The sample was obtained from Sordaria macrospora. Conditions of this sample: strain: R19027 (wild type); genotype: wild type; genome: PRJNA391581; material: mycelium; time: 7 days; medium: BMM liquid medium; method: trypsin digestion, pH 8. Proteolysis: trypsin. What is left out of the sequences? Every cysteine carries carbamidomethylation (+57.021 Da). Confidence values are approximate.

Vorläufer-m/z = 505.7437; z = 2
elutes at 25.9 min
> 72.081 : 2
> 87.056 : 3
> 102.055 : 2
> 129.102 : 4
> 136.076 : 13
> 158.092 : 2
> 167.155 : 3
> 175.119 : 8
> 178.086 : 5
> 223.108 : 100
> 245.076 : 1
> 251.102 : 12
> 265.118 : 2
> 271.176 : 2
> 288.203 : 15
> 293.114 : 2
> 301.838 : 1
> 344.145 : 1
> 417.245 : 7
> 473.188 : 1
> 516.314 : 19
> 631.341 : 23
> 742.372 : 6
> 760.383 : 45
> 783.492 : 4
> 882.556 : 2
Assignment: SYEDVEIR
Match probability: 99%
Formula: C43H67N11O17
Bonds covered: 6 of 7
Protein match: Small ribosomal subunit protein uS7 domain-containing protein (SMACR_08178, A0A8S8ZMV6)
Residues: 35-42
Protein's organism: Sordaria macrospora
Neutral mass: 1009.473 Da
Specificity: one end was not made by the enzyme
Ion assignments:
a2	223.108
y6	760.383
y5	631.341
y4	516.314
y2	288.203
imm Y	136.076
b2	251.102
y1	175.119
y3	417.245
y6-H2O	742.372
int(YE)	293.114
int(YE-CO)	265.118
y2-NH3	271.176
imm V	72.081
imm E	102.055
y1-NH3	158.092
int(EDVE)	473.188
int(EDV)	344.145
int(ED)	245.076